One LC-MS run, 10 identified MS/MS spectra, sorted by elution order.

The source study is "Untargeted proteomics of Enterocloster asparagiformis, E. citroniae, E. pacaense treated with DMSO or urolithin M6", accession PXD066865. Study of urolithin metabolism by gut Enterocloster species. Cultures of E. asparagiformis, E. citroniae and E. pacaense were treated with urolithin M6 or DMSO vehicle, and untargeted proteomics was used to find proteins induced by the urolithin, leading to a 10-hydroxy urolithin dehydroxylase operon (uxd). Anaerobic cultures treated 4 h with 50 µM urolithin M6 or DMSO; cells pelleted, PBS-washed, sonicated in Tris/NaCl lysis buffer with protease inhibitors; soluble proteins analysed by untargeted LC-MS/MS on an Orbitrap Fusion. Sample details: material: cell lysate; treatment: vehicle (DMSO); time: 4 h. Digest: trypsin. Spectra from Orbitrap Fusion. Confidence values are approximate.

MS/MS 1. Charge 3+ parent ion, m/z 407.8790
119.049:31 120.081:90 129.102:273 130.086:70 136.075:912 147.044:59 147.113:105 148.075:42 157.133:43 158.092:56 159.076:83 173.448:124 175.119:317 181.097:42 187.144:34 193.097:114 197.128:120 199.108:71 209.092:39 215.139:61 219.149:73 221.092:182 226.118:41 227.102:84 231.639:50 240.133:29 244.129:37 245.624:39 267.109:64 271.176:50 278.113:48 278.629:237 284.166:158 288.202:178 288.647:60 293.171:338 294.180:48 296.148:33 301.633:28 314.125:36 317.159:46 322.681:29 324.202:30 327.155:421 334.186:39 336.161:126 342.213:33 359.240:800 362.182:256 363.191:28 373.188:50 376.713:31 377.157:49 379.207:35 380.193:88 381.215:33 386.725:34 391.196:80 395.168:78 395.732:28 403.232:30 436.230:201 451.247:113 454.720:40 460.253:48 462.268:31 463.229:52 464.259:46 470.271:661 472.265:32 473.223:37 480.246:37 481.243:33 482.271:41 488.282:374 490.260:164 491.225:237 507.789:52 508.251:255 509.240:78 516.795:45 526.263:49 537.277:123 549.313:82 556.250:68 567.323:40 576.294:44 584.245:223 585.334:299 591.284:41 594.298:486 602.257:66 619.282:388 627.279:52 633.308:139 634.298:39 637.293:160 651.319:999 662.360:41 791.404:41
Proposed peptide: EIHEQPEALR
Confidence: 99%
Neutral mass: 1220.615 Da
Fragment annotation: 359.240 = y3, 470.271 = y4-H2O, 619.282 = b5-H2O, 488.282 = y4, 293.171 = y5++, 175.119 = y1, 585.334 = y5, 362.182 = b3-H2O, 508.251 = int IHEQ, 491.225 = b4-H2O, 288.202 = y2, 637.293 = b5, 284.166 = y5-H2O++, 380.193 = b3, 509.240 = b4, 395.168 = int HEQ, 215.139 = a2, 158.092 = y1-NH3, 271.176 = y2-NH3, 377.157 = int HEQ-H2O, 567.323 = y5-H2O, 342.213 = y3-NH3, 481.243 = y8-H2O++
Probable second peptide in the scan: YGGTGGFR (2+), giving 221.092 = b2, 278.113 = b3, 379.207 = y3, 436.230 = y4, 537.277 = y5, 594.298 = y6, 651.319 = y7

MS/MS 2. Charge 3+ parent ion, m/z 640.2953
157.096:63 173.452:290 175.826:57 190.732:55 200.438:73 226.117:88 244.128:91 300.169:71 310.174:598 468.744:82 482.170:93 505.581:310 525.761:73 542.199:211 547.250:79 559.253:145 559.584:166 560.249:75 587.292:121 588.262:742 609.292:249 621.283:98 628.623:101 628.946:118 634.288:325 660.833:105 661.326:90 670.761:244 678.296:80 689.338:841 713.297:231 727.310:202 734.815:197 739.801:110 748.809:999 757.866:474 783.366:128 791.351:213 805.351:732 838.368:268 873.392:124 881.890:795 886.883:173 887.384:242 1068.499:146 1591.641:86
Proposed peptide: GVSC[+58.0055]HGSAPERGDNAIYK
Confidence: 90%
Neutral mass: 1917.864 Da
Fragment annotation: 748.809 = b15++, 689.338 = y13++, 881.890 = y16++, 588.262 = y16+++, 805.351 = b16++, 310.174 = y2, 757.866 = y14++, 634.288 = precursor-H2O+++, 838.368 = y15++, 887.384 = b17++ isotope, 713.297 = b14++, 542.199 = b5, 886.883 = b17++, 559.584 = y15+++ isotope, 559.253 = y15+++, 739.801 = b15-H2O++, 660.833 = y12++, 621.283 = y17+++, 244.128 = b3, 226.117 = b3-H2O, 468.744 = y8++, 157.096 = b2

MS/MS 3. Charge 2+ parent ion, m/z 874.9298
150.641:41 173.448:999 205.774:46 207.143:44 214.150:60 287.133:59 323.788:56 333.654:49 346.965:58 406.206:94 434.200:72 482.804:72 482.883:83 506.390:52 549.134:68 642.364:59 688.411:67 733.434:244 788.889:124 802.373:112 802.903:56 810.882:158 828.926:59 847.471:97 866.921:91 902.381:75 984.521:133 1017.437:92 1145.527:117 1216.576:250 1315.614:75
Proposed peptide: TANFVAC[+58.0055]HNPAYVRK
Confidence: 90%
Neutral mass: 1747.845 Da
Fragment annotation: 1216.576 = y10, 733.434 = y6, 984.521 = y8, 788.889 = y13++, 1145.527 = y9, 847.471 = y7, 406.206 = a4, 902.381 = b8, 434.200 = b4, 287.133 = b3

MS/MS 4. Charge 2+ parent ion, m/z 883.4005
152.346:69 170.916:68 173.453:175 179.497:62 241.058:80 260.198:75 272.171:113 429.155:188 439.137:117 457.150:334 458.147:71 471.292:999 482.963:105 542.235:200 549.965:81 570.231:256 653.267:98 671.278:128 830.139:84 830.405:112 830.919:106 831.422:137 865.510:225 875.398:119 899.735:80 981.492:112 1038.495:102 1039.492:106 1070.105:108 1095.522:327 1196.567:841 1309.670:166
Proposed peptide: AC[+58.0055]SHITGGGFYENVPR
Confidence: 90%
Neutral mass: 1764.786 Da
Fragment annotation: 1196.567 = y11, 457.150 = b4, 1095.522 = y10, 570.231 = b5, 542.235 = a5, 429.155 = a4, 1309.670 = y12, 671.278 = b6, 439.137 = b4-H2O, 272.171 = y2, 981.492 = y8, 1039.492 = y9 isotope, 1038.495 = y9, 653.267 = b6-H2O

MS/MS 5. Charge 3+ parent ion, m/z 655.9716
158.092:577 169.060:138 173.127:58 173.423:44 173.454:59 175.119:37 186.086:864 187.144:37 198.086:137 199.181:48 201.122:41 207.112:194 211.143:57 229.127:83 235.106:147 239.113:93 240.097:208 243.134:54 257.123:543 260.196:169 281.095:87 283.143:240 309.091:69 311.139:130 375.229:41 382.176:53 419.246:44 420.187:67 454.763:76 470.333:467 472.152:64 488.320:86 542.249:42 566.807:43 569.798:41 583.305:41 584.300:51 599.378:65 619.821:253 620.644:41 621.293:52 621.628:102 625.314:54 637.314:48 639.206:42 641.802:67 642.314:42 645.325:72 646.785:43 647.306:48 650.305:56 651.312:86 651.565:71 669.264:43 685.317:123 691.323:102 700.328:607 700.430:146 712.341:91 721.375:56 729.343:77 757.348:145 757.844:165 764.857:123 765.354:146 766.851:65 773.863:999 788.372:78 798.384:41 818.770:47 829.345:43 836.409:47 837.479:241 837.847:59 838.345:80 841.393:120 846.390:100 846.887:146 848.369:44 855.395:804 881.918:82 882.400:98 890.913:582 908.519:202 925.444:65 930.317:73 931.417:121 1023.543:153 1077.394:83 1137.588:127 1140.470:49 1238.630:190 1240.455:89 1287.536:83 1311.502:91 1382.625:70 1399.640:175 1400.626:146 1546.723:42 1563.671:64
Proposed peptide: NAAYFC[+58.0055]TNDAHTEPLLK
Confidence: 90%
Neutral mass: 1964.893 Da
Fragment annotation: 773.863 = y13++, 186.086 = b2, 855.395 = y14++, 700.328 = y12++, 890.913 = y15++, 158.092 = a2, 257.123 = b3, 470.333 = y4, 619.821 = y11++, 837.479 = y7, 283.143 = int YF-CO, 240.097 = b3-NH3, 908.519 = y8, 207.112 = int AY-CO, 1238.630 = y11, 1399.640 = y12, 260.196 = y2, 1023.543 = y9, 235.106 = int AY, 846.887 = y14-NH3++, 700.430 = y6, 765.354 = y13-NH3++, 169.060 = b2-NH3, 311.139 = int YF, 1137.588 = y10, 764.857 = y13-H2O++, 691.323 = y12-H2O++, 846.390 = y14-H2O++, 882.400 = y15-NH3++, 239.113 = b3-H2O, 281.095 = int FC[+58.0055]-CO, 229.127 = a3, 881.918 = y15-H2O++, 454.763 = y8++, 1382.625 = y12-NH3, 309.091 = int FC[+58.0055], 420.187 = b4, 599.378 = y5, 472.152 = int YFC[+58.0055], 211.143 = int PL, 382.176 = int AYF, 419.246 = y7++, 1546.723 = y13, 187.144 = y3++

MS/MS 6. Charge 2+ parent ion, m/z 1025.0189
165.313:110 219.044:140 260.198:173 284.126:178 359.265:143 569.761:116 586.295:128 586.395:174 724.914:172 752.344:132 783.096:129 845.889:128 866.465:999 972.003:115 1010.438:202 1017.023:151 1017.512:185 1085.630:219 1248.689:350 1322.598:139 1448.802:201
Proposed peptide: GC[+58.0055]VPADSIYKNQENIVIK
Confidence: 90%
Neutral mass: 2048.023 Da
Fragment annotation: 866.465 = y15++, 1248.689 = y10, 1085.630 = y9, 1448.802 = y12, 586.395 = y5, 260.198 = y2, 724.914 = y12++, 359.265 = y3, 219.044 = b2, 845.889 = b15++

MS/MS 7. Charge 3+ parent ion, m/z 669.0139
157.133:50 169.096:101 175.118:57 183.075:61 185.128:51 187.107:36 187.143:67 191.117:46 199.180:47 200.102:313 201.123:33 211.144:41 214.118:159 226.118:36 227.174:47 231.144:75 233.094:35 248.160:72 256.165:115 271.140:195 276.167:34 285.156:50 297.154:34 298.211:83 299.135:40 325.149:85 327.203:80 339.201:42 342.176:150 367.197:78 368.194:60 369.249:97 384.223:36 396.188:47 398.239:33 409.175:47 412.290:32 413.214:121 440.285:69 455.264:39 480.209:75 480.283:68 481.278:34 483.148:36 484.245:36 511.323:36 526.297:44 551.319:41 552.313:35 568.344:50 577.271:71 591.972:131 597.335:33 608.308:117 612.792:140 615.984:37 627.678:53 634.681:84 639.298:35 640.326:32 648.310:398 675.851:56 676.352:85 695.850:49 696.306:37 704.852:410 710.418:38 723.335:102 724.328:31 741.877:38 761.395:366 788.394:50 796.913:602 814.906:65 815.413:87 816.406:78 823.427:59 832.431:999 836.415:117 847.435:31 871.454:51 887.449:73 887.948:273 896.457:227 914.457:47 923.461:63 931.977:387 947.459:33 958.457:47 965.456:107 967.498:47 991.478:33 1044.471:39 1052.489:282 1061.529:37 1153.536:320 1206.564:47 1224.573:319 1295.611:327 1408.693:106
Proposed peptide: AAAQAALLAATSEIDKAC[+58.0055]TK
Confidence: 90%
Neutral mass: 2004.020 Da
Fragment annotation: 832.431 = y16++, 796.913 = y15++, 704.852 = y13++, 648.310 = y12++, 931.977 = y18++, 761.395 = y14++, 1295.611 = y12, 1153.536 = y10, 1224.573 = y11, 200.102 = int AQ, 1052.489 = y9, 887.948 = y17-NH3++, 896.457 = y17++, 271.140 = int AAQ, 214.118 = b3, 342.176 = b4, 612.792 = y11++, 413.214 = b5, 836.415 = y7, 608.308 = y5, 256.165 = int AAL, 965.456 = y8, 1408.693 = y13, 723.335 = y6, 369.249 = int AALL, 325.149 = b4-NH3, 298.211 = int ALL, 480.209 = y4, 887.449 = y17-H2O++, 248.160 = y2, 577.271 = y10++, 923.461 = y18-NH3++, 823.427 = y16-H2O++, 185.128 = int AL, 157.133 = int AL-CO, 788.394 = y15-NH3++, 695.850 = y13-H2O++, 1206.564 = y11-H2O, 967.498 = y19++, 396.188 = b5-NH3, 199.180 = int LL-CO, 409.175 = y3, 227.174 = int LL, 710.418 = b8, 384.223 = int QAAL, 484.245 = b6, 639.298 = y12-H2O++, 597.335 = b7

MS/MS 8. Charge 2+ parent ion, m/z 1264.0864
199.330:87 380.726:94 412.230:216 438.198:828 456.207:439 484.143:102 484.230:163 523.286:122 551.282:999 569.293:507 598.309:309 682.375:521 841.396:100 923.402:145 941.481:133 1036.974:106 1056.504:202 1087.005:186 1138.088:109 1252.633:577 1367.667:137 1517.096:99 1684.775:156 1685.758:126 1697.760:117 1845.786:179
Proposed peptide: [-17.0265]-QSGVTLIC[+58.0055]TTDDPVDTLEWHQK
Confidence: 90%
Neutral mass: 2526.158 Da
Fragment annotation: 551.282 = b6-H2O, 438.198 = b5-H2O, 1252.633 = y10, 682.375 = b7, 569.293 = b6, 456.207 = b5, 598.309 = y4, 412.230 = y3, 1056.504 = y8, 1087.005 = y18++, 1845.786 = y15, 1684.775 = y14, 923.402 = y15++, 1367.667 = y11, 941.481 = y7

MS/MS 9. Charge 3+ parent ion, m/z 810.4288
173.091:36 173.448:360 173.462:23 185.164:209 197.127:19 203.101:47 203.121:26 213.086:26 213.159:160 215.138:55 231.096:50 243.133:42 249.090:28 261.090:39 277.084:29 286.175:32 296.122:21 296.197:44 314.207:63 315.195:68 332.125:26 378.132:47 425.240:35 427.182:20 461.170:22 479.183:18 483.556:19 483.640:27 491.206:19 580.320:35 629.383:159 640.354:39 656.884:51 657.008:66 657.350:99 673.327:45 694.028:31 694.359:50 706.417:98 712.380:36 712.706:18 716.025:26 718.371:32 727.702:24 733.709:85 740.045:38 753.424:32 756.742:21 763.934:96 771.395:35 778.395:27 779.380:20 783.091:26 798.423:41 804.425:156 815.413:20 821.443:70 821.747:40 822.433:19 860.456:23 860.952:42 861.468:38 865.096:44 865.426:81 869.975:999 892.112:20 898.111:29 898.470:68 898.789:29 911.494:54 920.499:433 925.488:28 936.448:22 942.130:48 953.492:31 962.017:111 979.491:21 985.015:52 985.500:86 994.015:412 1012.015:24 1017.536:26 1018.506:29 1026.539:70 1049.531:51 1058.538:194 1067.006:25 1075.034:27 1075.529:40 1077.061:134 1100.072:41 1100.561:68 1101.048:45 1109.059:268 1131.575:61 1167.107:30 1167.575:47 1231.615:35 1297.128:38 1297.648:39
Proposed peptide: VLTEM(ox)TPDDVIQTLLDAGLRGR
Confidence: 90%
Neutral mass: 2428.265 Da
Fragment annotation: 869.975 = y16++, 920.499 = y17++, 994.015 = y18++, 1109.059 = y20++, 185.164 = a2, 1058.538 = y19++, 213.159 = b2, 629.383 = y6, 804.425 = precursor-H2O+++, 1077.061 = y20-CH4SO++, 962.017 = y18-CH4SO++, 706.417 = y13++, 763.934 = y14++, 985.500 = y18-NH3++, 821.443 = y15++, 1026.539 = y19-CH4SO++, 315.195 = y6++, 314.207 = b3, 215.138 = int LT, 911.494 = y17-H2O++, 985.015 = y18-H2O++, 656.884 = y12++, 1049.531 = y19-H2O++, 231.096 = int TE, 203.101 = int TE-CO, 378.132 = int TEM(ox), 673.327 = b6-H2O, 296.197 = b3-H2O, 861.468 = y16-NH3++, 425.240 = b4-H2O, 277.084 = int EM(ox), 249.090 = int M(ox)T, 213.086 = int PD, 461.170 = int M(ox)TPD, 427.182 = int PDDV, 197.127 = int LT-H2O, 479.183 = int TEM(ox)T

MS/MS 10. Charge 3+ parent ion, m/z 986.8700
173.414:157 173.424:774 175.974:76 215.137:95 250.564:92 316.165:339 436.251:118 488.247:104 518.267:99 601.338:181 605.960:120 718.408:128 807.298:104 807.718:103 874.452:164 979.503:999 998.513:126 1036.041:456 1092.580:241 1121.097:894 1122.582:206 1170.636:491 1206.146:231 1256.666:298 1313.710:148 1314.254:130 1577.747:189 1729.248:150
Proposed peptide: FSVLTAVGLLPIAVSGADIDKLMEGAASGR
Confidence: 90%
Neutral mass: 2957.588 Da
Fragment annotation: 979.503 = y20++, 1121.097 = y23++, 1170.636 = y24++, 1036.041 = y21++, 316.165 = b3-H2O, 1256.666 = y26++, 1092.580 = y22++, 1206.146 = y25++, 1577.747 = y16, 601.338 = b6-H2O, 718.408 = b7, 518.267 = y6, 215.137 = int LT